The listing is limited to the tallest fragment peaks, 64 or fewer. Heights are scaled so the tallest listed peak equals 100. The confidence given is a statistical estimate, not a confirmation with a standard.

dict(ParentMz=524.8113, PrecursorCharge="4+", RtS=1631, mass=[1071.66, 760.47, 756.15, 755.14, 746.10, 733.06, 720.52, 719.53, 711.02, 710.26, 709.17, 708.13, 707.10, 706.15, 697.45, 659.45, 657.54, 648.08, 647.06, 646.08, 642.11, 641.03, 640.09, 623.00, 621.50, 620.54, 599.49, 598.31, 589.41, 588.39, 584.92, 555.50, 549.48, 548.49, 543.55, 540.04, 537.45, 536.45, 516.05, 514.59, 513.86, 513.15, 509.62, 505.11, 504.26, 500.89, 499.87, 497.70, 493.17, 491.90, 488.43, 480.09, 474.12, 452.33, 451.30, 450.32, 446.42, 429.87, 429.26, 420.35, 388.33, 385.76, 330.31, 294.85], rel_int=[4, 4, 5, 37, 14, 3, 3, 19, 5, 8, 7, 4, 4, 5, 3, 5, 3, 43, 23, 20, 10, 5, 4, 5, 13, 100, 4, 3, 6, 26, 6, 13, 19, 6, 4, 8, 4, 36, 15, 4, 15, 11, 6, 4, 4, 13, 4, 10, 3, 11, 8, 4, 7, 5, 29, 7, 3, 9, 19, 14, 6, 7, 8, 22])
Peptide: (+304.21)-RGAPAAATAPAPTAHK(+304.21)
Certainty: 99%
Elemental formula: C80[13C]14H156N24[15N]4O25 | Calculated monoisotopic mass: 2095.2148 Da | Precursor error: +0.6 ppm | Matched intensity: 49% | Bond coverage: 10 of 15 | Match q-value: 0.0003 | Protein's organism: Homo sapiens | Residues the ladder does not order: R1-P4
Ion assignments: y1 451.30 | y2 588.39 | y2^2 294.85 | y3 659.45 | y4 760.47 | y5^2 429.26 | y9^2 599.49 | y12^2 706.15 | b8^2 500.89 | b9 1071.66 | b9^2 536.45 | b10^2 584.92 | b11^2 620.54 | b13^2 719.53 | b14^2 755.14 | b8-H2O^2 491.90 | b14-H2O^2 or y13-NH3^2 746.10 | y1 M+1 452.33

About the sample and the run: Sample species: Homo sapiens. Recorded for this sample: material: retina (macular punch inferior to fovea); mixed in multiplex: post-mortem interval 12 h and 18 h, 7 donors; fraction: high pH fraction 25% acetonitrile. The peptides result from digestion with trypsin. How were the spectra acquired? On Orbitrap Eclipse, using CID. Fragment tolerance: 0.5 m/z.